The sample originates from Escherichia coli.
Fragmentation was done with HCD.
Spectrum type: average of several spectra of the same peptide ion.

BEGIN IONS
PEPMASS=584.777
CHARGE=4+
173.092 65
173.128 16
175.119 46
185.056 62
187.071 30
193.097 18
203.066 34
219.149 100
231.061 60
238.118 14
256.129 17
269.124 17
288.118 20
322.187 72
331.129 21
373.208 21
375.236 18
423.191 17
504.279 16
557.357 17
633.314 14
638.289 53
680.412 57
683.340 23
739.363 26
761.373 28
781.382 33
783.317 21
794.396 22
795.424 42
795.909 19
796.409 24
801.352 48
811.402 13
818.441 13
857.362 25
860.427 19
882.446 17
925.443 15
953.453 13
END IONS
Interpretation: DDVTGEELTTRKDDQEETVR (confidence 0.99)
Modified residues: none
Chemical formula: C93H154N28O42
Calculated monoisotopic mass: 2335.0775 Da
Matched intensity: 28%
From protein: Adenylate kinase (adk, P69441)
Position in protein: 146-165
Peak assignments: 175.119 = y1; 203.066 = a2; 231.061 = b2; 288.118 = int(TGE); 375.236 = y3; 504.279 = y4; 633.314 = y5; 739.363 = y12++; 761.373 = y6; 795.909 = y13++; 796.409 = y13++ 13C; 860.427 = y14++; 953.453 = y16++